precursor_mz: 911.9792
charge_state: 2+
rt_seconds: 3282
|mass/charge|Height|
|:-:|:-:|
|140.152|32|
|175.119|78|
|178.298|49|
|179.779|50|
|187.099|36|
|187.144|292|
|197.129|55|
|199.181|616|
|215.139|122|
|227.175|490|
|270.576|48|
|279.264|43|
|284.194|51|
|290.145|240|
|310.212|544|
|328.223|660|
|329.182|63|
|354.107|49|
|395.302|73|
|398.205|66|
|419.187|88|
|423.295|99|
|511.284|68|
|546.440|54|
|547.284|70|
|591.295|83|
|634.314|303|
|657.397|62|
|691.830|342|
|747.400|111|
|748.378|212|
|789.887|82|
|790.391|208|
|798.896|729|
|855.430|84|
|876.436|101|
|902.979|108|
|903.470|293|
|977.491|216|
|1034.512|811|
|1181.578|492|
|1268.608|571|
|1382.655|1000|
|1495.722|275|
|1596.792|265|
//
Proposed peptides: {"IITLNSFGTELSKEDR": 0.50, "IITINSFGTELSKEDR": 0.50}
Precursor neutral mass: 1821.944 Da
Peak labels for the leading candidate: y1 175.119, int IT-CO 187.144, int IT-H2O 197.129, a2 199.181, int IT 215.139, b2 227.175, y2 290.145, b3-H2O 310.212, b3 328.223, int TLN 329.182, y3 419.187, b4-H2O 423.295, y4 547.284, y10²⁺ 591.295, y5 634.314, y12²⁺ 691.830, y6 747.400, y13²⁺ 748.378, y14-H2O²⁺ 789.887, y14-NH3²⁺ 790.391, y14²⁺ 798.896, y15²⁺ 855.430, y7 876.436, prec-H2O²⁺ 902.979, prec-NH3²⁺ 903.470, y8 977.491, y9 1034.512, y10 1181.578, y11 1268.608, y12 1382.655, y13 1495.722, y14 1596.792

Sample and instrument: The sample was taken from Homo sapiens. MS2 fragmentation method: HCD.